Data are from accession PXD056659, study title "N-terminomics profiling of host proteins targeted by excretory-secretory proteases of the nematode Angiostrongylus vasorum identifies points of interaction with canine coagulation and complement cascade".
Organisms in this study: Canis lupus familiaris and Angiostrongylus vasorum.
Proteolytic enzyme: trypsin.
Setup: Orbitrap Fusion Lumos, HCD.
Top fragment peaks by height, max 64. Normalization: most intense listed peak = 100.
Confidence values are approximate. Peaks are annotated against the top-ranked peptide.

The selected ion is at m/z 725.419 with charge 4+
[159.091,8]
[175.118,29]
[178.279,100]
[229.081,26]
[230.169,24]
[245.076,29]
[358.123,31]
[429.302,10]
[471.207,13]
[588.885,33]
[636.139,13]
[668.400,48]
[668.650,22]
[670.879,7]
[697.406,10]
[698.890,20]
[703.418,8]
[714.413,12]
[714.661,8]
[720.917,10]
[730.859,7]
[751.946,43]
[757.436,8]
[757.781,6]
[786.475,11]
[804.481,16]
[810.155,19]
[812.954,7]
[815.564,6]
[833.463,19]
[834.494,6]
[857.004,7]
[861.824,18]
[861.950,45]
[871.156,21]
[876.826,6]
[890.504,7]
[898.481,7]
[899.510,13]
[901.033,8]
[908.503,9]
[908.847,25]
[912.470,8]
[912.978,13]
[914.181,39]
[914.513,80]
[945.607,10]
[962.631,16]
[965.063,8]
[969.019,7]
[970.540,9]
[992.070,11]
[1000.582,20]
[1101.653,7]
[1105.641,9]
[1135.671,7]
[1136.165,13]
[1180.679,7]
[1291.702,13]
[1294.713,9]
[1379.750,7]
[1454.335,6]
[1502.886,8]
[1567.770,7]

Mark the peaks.
mz,ion
175.118,y1+
229.081,b2+
230.169,whole tag
245.076,int(DE)
358.123,b3+
429.302,int(AK(+229.16))
471.207,b4+
588.885,y8++
636.139,y20++++
668.400,y21++++
668.650,y21++++ M+1
698.890,b11++
703.418,y11++
720.917,parent-H2O++++
751.946,y12++
786.475,y18+++
810.155,y19+++
815.564,y5+
833.463,b20+++
857.004,y14-NH3++
861.950,b15++
871.156,b21+++
901.033,y15++
908.847,b22+++
912.470,b16++
912.978,b16++ M+1
945.607,y6-NH3+
962.631,y6+
965.063,y16++
969.019,b17++
970.540,b7+
992.070,y17-NH3++
1000.582,y17++
1379.750,b11-NH3+
1502.886,y12+

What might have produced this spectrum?
(+42.01)-ADEIAK(+229.16)AQAARPGGDTIFGK(+229.16)IIR
Estimated confidence: secure, 99%
Next best: none found